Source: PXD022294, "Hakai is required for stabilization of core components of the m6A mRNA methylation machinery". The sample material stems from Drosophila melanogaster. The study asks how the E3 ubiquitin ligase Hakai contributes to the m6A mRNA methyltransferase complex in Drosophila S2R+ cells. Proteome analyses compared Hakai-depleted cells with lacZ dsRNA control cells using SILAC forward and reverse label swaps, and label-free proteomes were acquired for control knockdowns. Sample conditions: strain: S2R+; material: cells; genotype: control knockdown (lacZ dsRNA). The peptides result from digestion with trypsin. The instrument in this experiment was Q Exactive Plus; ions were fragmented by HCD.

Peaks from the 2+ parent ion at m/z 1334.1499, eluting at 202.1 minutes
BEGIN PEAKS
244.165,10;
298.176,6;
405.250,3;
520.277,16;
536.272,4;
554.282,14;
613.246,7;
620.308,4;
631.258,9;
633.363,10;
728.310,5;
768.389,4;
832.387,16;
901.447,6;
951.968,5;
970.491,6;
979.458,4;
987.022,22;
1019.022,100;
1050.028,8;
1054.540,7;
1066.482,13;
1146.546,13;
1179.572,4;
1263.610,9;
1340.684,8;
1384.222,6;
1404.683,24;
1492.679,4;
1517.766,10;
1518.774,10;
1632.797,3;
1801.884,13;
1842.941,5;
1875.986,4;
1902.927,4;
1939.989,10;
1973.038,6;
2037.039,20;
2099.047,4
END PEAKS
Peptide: TAEEEAPPPLDLPQISFPDM[Oxidation]ASAPK - firm
PTMs: oxidation on M20; Elemental formula: C118H183N27O41S; Theoretical neutral mass: 2666.2785 Da; Mass error: +2.5 ppm; Intensity explained: 81%; Bonds covered: 13 of 24; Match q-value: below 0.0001; From protein: Nuclear pore complex protein Nup153 (Nup153, Q9VXE6); Position in protein: 755-779; Observed mass: 2666.285 Da; Residues the ladder does not order: T1-E5, P9-L10, P13-Q14, P18-D19, M20-A23, P24-K25
Annotated peaks: 244.17 [y2]; 298.18 [y3-NH3]; 405.25 [internal PPPL]; 520.28 [internal PPPLD]; 613.25 [b6-H2O]; 620.31 [y6]; 631.26 [b6]; 633.36 [internal PPPLDL]; 728.31 [b7]; 768.39 [y8-CH4SO]; 832.39 [y8]; 970.49 [y18++]; 979.46 [y9]; 987.02 [y19-CH4SO++]; 1019.02 [y19++]; 1054.54 [y20++]; 1066.48 [y10]; 1179.57 [y11]; 1263.61 [b12]; 1340.68 [y13-CH4SO]; 1404.68 [y13]; 1517.77 [y14]; 1518.77 [y14 M+1]; 1632.80 [y15]; 1842.94 [y17]; 1875.99 [y18-CH4SO]; 1939.99 [y18]; 1973.04 [y19-CH4SO]; 2037.04 [y19]